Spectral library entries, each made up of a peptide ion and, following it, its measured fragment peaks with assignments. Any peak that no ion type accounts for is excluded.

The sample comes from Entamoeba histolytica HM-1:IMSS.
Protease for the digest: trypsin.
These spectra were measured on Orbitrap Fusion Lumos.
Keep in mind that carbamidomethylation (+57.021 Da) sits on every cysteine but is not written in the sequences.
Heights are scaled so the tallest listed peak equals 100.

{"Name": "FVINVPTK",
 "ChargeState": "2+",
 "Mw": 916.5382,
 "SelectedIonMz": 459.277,
 "mz": [120.0806, 129.1022, 130.0861, 147.1128, 171.1128, 186.1235, 197.1281, 199.1077, 200.1388, 214.1191, 219.1491, 228.1343, 247.1441, 248.1604, 327.2025, 345.2130, 426.2712, 444.2817, 541.2977, 558.3245, 654.3862, 671.4073, 770.4753],
 "intensity": [100.0, 5.8, 3.0, 10.1, 1.5, 2.1, 1.0, 3.6, 1.6, 2.1, 71.5, 11.0, 16.5, 4.7, 12.0, 65.9, 1.9, 9.3, 2.3, 12.3, 1.3, 54.4, 10.5],
 "ann": ["imm. F", "y_1-H2O+", "y_1-NH3+", "y_1+", "internal PT-CO", "internal NV-CO", "internal VP", "internal PT", "internal IN-CO", "internal NV", "a_2+", "internal IN", "b_2+", "y_2+", "y_3-H2O+", "y_3+", "y_4-H2O+", "y_4+", "y_5-NH3+", "y_5+", "y_6-NH3+", "y_6+", "y_7+"]}
Conf.: very high

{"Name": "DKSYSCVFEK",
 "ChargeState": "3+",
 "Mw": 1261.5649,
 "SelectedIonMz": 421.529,
 "mz": [133.0429, 136.0756, 147.1127, 226.1184, 244.1296, 258.1451, 276.1526, 313.1508, 423.2242, 476.2148, 494.2249, 522.2913, 563.2449, 682.3225, 741.2894],
 "intensity": [35.8, 100.0, 55.9, 5.7, 8.6, 23.4, 12.4, 9.7, 45.3, 7.0, 9.2, 26.6, 7.2, 9.4, 5.4],
 "ann": ["imm. C(cam)", "imm. Y", "y_1+", "b_2-H2O+", "b_2+", "y_2-H2O+", "y_2+", "b_3-H2O+", "y_3+", "b_4-H2O+", "b_4+", "y_4+", "b_5-H2O+", "y_5+", "b_6+"]}
Conf.: very high

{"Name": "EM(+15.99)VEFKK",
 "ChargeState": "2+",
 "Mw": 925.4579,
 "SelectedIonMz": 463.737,
 "mz": [102.0548, 120.0806, 129.1021, 130.0860, 147.1125, 213.0873, 257.1961, 259.0744, 275.2070, 277.0857, 358.1432, 367.2169, 376.1866, 399.2150, 405.2137, 422.2756, 454.7295, 487.1847, 533.3069, 551.3173, 650.3849],
 "intensity": [27.6, 10.0, 100.0, 20.2, 37.1, 11.7, 6.9, 56.9, 18.7, 14.9, 15.1, 6.3, 5.1, 7.8, 6.9, 40.7, 20.4, 6.6, 19.7, 33.6, 46.1],
 "ann": ["a_1+", "imm. F", "y_1-H2O+", "y_1-NH3+", "y_1+", "b_2-CH4SO+", "y_2-H2O+", "b_2-H2O+", "y_2+", "b_2+", "b_3-H2O+", "y_6-CH4SO++", "internal VEF", "y_6++", "internal EFK", "y_3+", "p-H2O++", "b_4-H2O+", "y_4-H2O+", "y_4+", "y_5+"]}
Conf.: very high

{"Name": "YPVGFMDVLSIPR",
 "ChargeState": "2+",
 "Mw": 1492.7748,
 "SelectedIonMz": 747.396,
 "mz": [169.1335, 173.1281, 175.1187, 183.1125, 197.1284, 201.1234, 233.1284, 254.1498, 255.1445, 261.1233, 272.1719, 304.1653, 342.1806, 360.1911, 385.2552, 389.2181, 401.2185, 417.2135, 472.2885, 532.2596, 536.2877, 564.2811, 585.3709, 647.2833, 665.8628, 684.4392, 738.8851, 799.4664, 810.3453, 930.5068, 1077.5753, 1134.5958, 1233.6661, 1330.7136],
 "intensity": [34.5, 1.7, 5.4, 2.5, 16.2, 5.1, 33.9, 12.6, 6.7, 41.2, 18.4, 2.6, 2.6, 7.0, 3.2, 2.1, 7.1, 9.2, 11.3, 2.1, 5.7, 1.6, 14.1, 3.9, 16.0, 23.3, 1.9, 23.1, 2.0, 33.3, 18.7, 100.0, 47.0, 6.3],
 "ann": ["internal PV-CO", "internal LS-CO", "y_1+", "internal LS-H2O", "internal PV", "internal LS", "a_2+", "internal PVG", "y_2-NH3+", "b_2+", "y_2+", "internal VGF", "b_3-H2O+", "b_3+", "y_3+", "a_4+", "internal PVGF", "b_4+", "y_4+", "internal PVGFM", "a_5+", "b_5+", "y_5+", "internal PVGFMD", "y_12++", "y_6+", "p-NH3++", "y_7+", "b_7+", "y_8+", "y_9+", "y_10+", "y_11+", "y_12+"]}
Conf.: very high